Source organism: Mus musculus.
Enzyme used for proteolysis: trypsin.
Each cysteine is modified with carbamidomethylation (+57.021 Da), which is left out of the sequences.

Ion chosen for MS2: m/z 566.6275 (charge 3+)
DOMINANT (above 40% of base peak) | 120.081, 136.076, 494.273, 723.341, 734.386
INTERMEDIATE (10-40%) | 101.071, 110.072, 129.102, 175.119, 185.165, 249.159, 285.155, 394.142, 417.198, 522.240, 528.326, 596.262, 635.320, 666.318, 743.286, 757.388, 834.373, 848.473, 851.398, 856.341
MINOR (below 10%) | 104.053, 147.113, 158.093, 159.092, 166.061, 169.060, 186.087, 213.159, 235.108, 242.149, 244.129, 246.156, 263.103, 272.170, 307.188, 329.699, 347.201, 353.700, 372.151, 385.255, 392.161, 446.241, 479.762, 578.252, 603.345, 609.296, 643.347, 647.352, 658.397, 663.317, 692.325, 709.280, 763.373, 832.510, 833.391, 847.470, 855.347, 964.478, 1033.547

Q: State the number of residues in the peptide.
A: The peptide is 15 residues long.

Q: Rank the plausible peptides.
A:
* VIKDFMIQGGDFTAR - 0.99

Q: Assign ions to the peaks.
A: 175.119 y1, 246.156 y2, 347.201 y3, 494.273 y4, 609.296 y5, 666.318 y6, 723.341 y7, 851.398 y8, 964.478 y9, 213.159 b2, 603.345 b5, 734.386 b6, 847.470 b7, 158.093 y1-NH3, 833.391 y8-H2O, 834.373 y8-NH3, 417.198 y8-H2O^2, 185.165 a2, 186.087 int(QG), 235.108 int(DF-CO), 242.149 int(IQ), 244.129 int(KD), 263.103 int(DF), 394.142 int(DFM), 101.071 imm(Q), 104.053 imm(M), 120.081 imm(F)

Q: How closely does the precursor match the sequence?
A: Theory gives m/z 566.6275; the error is then 0.0 ppm.

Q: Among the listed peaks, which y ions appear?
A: y1, y2, y3, y4, y5, y6, y7, y8 and y9.

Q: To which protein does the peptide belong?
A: Peptidyl-prolyl cis-trans isomerase C (Ppic, P30412), residues 90 to 104.

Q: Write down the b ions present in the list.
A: b2, b5, b6 and b7.